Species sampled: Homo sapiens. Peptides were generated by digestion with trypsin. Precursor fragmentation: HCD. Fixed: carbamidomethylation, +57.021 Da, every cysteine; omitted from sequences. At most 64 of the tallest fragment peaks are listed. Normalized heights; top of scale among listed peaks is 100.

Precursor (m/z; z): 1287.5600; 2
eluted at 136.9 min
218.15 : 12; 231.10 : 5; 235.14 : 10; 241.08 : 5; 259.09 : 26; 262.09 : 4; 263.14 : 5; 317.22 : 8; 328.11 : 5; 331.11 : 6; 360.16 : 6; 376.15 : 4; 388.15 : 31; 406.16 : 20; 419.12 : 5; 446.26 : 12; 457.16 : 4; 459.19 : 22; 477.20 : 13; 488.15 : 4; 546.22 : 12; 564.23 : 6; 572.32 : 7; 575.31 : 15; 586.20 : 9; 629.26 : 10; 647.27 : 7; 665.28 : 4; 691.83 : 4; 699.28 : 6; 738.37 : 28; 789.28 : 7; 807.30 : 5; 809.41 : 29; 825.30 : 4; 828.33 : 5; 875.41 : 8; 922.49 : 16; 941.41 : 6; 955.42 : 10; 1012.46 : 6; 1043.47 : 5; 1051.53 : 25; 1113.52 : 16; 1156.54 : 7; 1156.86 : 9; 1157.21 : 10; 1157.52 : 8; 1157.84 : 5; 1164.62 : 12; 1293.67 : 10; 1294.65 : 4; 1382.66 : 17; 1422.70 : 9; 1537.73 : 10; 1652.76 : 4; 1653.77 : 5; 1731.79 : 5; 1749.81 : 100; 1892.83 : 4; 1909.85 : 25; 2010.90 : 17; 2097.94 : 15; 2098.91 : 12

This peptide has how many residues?
22 amino acid residues.

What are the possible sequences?
* EEFASTCPDDEEIELAYEQ(+0.98)VAK (99%)

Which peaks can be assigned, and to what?
- 218.15: y2+
- 231.10: a2+
- 241.08: b2-H2O+
- 259.09: b2+
- 262.09: int. TC
- 317.22: y3+
- 328.11: int. PDD
- 388.15: b3-H2O+
- 406.16: b3+
- 446.26: y4+
- 457.16: int. PDDE
- 459.19: b4-H2O+
- 477.20: b4+
- 488.15: int. CPDD
- 546.22: b5-H2O+
- 564.23: b5+
- 575.31: y5+
- 586.20: int. PDDEE
- 647.27: b6-H2O+
- 665.28: b6+
- 699.28: int. PDDEEI
- 738.37: y6+
- 807.30: b7-H2O+
- 809.41: y7+
- 875.41: y15++
- 922.49: y8+
- 955.42: y16++
- 1051.53: y9+
- 1164.62: y10+
- 1293.67: y11+
- 1422.70: y12+
- 1537.73: y13+
- 1652.76: y14+
- 1653.77: y14+ isotope
- 1731.79: y15-H2O+
- 1749.81: y15+
- 1892.83: y16-NH3+
- 1909.85: y16+
- 2010.90: y17+
- 2097.94: y18+